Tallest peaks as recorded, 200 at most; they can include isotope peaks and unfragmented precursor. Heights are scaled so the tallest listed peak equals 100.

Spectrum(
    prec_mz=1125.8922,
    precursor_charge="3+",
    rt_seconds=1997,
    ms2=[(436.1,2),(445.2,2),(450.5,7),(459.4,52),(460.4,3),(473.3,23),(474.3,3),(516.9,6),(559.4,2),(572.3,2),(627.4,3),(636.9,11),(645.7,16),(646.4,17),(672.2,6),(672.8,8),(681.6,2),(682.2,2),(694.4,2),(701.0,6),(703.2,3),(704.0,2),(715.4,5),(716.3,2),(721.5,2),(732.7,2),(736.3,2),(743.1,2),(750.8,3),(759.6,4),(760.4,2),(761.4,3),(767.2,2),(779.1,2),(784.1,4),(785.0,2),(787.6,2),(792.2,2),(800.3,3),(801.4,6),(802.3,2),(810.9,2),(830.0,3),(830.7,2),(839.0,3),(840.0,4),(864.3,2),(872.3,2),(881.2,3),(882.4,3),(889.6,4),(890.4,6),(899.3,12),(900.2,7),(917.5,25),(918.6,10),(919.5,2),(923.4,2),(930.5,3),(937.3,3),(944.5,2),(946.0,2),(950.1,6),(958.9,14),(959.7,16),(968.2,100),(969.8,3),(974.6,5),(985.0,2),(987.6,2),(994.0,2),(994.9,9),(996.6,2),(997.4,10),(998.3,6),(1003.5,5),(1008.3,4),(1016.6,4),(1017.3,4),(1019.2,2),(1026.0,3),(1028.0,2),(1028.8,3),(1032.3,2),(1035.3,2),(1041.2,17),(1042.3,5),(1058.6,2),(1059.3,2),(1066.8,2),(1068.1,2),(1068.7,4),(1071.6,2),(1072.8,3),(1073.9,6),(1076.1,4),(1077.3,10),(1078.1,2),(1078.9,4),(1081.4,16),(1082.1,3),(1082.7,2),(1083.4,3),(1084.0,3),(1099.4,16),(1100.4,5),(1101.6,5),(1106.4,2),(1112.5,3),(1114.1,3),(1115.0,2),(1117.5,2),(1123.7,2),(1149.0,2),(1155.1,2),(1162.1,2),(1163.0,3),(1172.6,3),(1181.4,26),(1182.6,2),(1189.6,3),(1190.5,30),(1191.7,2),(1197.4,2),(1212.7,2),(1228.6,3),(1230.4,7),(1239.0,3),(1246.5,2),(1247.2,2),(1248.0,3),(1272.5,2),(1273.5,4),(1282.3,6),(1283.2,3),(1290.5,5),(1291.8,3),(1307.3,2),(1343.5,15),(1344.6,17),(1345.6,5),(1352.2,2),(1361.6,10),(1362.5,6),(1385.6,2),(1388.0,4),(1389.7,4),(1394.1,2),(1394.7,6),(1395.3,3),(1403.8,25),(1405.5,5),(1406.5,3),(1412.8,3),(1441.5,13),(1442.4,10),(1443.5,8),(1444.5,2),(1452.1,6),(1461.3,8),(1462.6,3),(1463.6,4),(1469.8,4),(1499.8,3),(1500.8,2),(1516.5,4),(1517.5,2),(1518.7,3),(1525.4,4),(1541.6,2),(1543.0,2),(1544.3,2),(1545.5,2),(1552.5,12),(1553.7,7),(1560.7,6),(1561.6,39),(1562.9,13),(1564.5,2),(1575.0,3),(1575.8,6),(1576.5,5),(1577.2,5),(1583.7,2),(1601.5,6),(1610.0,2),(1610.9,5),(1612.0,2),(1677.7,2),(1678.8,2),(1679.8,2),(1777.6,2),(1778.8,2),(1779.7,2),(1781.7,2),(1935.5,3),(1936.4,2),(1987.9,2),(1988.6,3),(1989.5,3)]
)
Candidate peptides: {"[+229.1629]-QK[+229.1629]S[+79.9663]DAEEDGVTGSQDEEDSK[+229.1629]PK[+229.1629]": 0.70, "[+229.1629]-QK[+229.1629]SDAEEDGVTGSQDEEDS[+79.9663]K[+229.1629]PK[+229.1629]": 0.10, "[+229.1629]-QK[+229.1629]SDAEEDGVTGS[+79.9663]QDEEDSK[+229.1629]PK[+229.1629]": 0.10}
Localization is not certain.
Source protein: Calnexin (Canx, P35564) | Observed mass: 3374.655 Da
Ions assigned for the leading candidate:
459.4 y4++
473.3 y2
474.3 y2 isotope
645.7 y14+++ or y7++
672.8 b8-H3PO4++
715.4 b2
716.3 b2 isotope
899.3 b4-H3PO4 or y4-H2O
917.5 y4
918.6 y4 isotope
958.9 y14-H2O++
968.2 y14++
994.9 b15-H3PO4++ or b21-H2O+++
997.4 b4
998.3 b4 isotope
1081.4 y16-NH3++ or y16-H2O++
1099.4 b6-H3PO4 or b16-NH3++
1190.5 y18++
1197.4 b6
1228.6 b7-H3PO4
1290.5 y7
1343.5 b8-H3PO4
1441.5 b8
1442.4 b8 isotope
1987.9 b15-H3PO4

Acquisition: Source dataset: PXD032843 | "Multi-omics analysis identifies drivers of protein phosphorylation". The sample was prepared from Mus musculus. Sample details: strain: Collaborative Cross strains (mixed in multiplex); material: liver; treatment: fasted 6 hours; extract: Fe-NTA phosphopeptide enrichment; multiplexed samples: male and female mice of 58 Collaborative Cross strains plus pooled reference. Digested with trypsin. Fragment ions were generated by CID. The fragment scans are low resolution (about ±0.5 m/z).